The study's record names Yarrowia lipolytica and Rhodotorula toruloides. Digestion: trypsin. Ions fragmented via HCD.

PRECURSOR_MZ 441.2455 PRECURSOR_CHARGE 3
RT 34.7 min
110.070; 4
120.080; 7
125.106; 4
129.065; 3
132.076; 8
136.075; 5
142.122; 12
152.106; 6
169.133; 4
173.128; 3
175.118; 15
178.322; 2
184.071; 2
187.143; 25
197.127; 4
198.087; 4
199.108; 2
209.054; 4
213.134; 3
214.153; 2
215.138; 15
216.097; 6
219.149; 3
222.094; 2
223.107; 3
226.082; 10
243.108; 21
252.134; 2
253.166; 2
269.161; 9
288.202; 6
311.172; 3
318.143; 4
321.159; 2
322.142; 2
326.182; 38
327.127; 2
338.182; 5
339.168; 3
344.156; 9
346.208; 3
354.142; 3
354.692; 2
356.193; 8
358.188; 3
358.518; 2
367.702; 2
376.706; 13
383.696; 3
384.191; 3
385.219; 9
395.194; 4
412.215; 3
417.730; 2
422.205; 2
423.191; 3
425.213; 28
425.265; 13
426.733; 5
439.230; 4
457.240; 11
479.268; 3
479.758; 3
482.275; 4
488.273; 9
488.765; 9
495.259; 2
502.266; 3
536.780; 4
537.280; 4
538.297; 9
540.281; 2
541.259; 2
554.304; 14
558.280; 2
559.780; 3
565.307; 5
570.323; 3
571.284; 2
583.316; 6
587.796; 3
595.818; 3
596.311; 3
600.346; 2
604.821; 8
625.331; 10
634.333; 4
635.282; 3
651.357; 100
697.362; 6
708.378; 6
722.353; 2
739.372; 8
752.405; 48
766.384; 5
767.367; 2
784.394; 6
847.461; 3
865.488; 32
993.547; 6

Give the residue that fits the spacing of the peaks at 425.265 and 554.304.
The gap equals 129.039 and corresponds to glutamate (E), which has a residue mass of 129.043.

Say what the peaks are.
175.12 -> y1 +R; 288.20 -> y2 +I; 425.27 -> y3 +H; 213.13 -> y3 2+; 554.30 -> y4 +E; 651.36 -> y5 +P; 326.18 -> y5 2+; 752.41 -> y6 +T; 376.71 -> y6 2+; 865.49 -> y7 +L; 993.55 -> y8 +Q; 604.82 -> y10 2+ +TN; 215.14 -> b2 +LT; 457.24 -> b4 +NQ; 570.32 -> b5 +L; 537.28 -> y4-NH3; 634.33 -> y5-NH3; 367.70 -> y6-H2O 2+; 488.27 -> y8-H2O 2+; 488.77 -> y8-NH3 2+; 595.82 -> y10-H2O 2+; 596.31 -> y10-NH3 2+; 197.13 -> b2-H2O; 311.17 -> b3-H2O; 439.23 -> b4-H2O; 565.31 -> b10-H2O 2+; 187.14 -> a2; 198.09 -> int(TN-H2O); 199.11 -> int(TP); 216.10 -> int(TN); 243.11 -> int(NQ); 344.16 -> int(TNQ); 356.19 -> int(NQL); 110.07 -> imm(H)

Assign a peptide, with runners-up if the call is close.
LTNQLTPEHIR (99%)

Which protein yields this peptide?
BY PROTMAP: gi|472587012|gb|EMS24511.1| dihydroorotase [Rhodosporidium toruloides NP11] gi|647394803|emb|CDR36037.1| RHTO0S01e12794g1_1 [Rhodosporidium toruloides] (FGENESH: predicted gene_2.338, A0A0K3C8W9, Rhodotorula toruloides), residues 113 to 123 (other genes whose proteins hold it: 3).

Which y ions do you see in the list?
y1, y2, y3, y4, y5, y6, y7, y8 and y10.

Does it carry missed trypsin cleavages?
It has none.

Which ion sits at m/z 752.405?
Peak m/z 752.405 -> y6: the last 6 residues (TPEHIR), charge 1+.